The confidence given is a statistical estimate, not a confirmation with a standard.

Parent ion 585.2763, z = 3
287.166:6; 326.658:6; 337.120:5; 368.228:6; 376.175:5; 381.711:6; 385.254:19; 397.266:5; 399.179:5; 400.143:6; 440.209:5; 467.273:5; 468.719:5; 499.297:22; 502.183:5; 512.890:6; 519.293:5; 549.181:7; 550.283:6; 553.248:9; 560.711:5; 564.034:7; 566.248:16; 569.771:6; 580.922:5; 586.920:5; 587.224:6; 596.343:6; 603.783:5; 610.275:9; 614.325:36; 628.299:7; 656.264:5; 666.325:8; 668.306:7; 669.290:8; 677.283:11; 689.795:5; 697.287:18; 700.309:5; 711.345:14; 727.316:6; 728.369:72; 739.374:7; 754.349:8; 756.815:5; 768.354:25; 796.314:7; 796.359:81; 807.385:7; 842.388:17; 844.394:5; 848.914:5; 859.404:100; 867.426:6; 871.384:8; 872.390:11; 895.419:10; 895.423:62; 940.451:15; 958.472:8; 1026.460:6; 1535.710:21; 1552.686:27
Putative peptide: VMAHNGWVMNDNPLR
Match confidence: 90%
Close rivals: none in contention
Modified residues: none
Formula: C75H116N24O21S2
Mass error: -6.7 ppm
Bonds covered: 8 of 14
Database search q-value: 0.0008
Observed mass: 1752.807 Da
Matched peaks:
287.166:6 = unassigned; 326.658:6 = unassigned; 337.120:5 = unassigned; 368.228:6 = y3-NH3; 376.175:5 = unassigned; 381.711:6 = unassigned; 385.254:19 = y3; 397.266:5 = unassigned; 399.179:5 = unassigned; 400.143:6 = unassigned; 440.209:5 = unassigned; 467.273:5 = unassigned; 468.719:5 = unassigned; 499.297:22 = y4; 502.183:5 = unassigned; 512.890:6 = unassigned; 519.293:5 = unassigned; 549.181:7 = unassigned; 550.283:6 = unassigned; 553.248:9 = b5; 560.711:5 = unassigned; 564.034:7 = unassigned; 566.248:16 = unassigned; 569.771:6 = unassigned; 580.922:5 = unassigned; 586.920:5 = unassigned; 587.224:6 = unassigned; 596.343:6 = unassigned; 603.783:5 = unassigned; 610.275:9 = b6; 614.325:36 = y5; 628.299:7 = unassigned; 656.264:5 = unassigned; 666.325:8 = unassigned; 668.306:7 = unassigned; 669.290:8 = unassigned; 677.283:11 = unassigned; 689.795:5 = unassigned; 697.287:18 = unassigned; 700.309:5 = unassigned; 711.345:14 = y6-NH3; 727.316:6 = unassigned; 728.369:72 = y6; 739.374:7 = unassigned; 754.349:8 = unassigned; 756.815:5 = unassigned; 768.354:25 = a7; 796.314:7 = unassigned; 796.359:81 = b7; 807.385:7 = unassigned; 842.388:17 = y7-NH3; 844.394:5 = unassigned; 848.914:5 = unassigned; 859.404:100 = y7; 867.426:6 = a8; 871.384:8 = unassigned; 872.390:11 = unassigned; 895.419:10 = unassigned; 895.423:62 = b8; 940.451:15 = y8-H2O; 958.472:8 = y8; 1026.460:6 = b9; 1535.710:21 = unassigned; 1552.686:27 = unassigned

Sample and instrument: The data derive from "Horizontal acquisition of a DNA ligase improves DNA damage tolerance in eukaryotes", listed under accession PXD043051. The specimen is from Adineta vaga. The sample: material: whole animal soluble protein extract. Enzyme: trypsin. Acquisition instrument: timsTOF Pro.